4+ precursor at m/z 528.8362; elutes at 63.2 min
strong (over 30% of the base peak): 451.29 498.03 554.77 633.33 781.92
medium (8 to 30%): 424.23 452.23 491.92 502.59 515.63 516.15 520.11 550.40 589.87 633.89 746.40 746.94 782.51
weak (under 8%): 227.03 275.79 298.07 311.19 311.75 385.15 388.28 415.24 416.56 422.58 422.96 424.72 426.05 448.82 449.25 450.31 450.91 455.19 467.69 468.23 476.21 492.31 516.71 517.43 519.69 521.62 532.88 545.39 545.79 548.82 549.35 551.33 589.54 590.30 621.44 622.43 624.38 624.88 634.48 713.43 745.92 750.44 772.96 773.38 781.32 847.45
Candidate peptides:
#1 (tmtpro)-K(tmtpro)ITINSPEAVK(tmtpro) - almost certain
Modifications: a TMTpro tag on the N-terminus, a TMTpro tag on K1 and a TMTpro tag on K11 | Chemical formula: C77[13C]21H169N17[15N]6O26 | Calculated monoisotopic mass: 2111.3136 Da | Precursor mass error: +1.0 ppm | Intensity explained: 43% | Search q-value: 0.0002 | From protein: Maltose/maltodextrin ABC transporter, substrate binding periplasmic protein MalE (KY5_2223, A0A291Q685) | Neutral mass: 2111.316 Da | Order not shown by the fragments: K1-N5, P7-E8
Peaks accounted for: 275.79 y2²⁺, 424.23 y5²⁺, 451.29 y1, 452.23 y1 M+1, 516.15 y7-H2O²⁺ or y7-NH3²⁺, 550.40 y2, 551.33 y2 M+1, 589.87 b5²⁺, 621.44 y3, 622.43 y3 M+1, 633.33 b6²⁺, 746.40 b8²⁺, 781.92 b9²⁺

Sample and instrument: The sample was obtained from Streptomyces formicae. Enzyme used for proteolysis: trypsin. The peptide ions were fragmented by CID; the mass spectrometer was Orbitrap Eclipse. The fragment scans are low resolution (about ±0.5 m/z).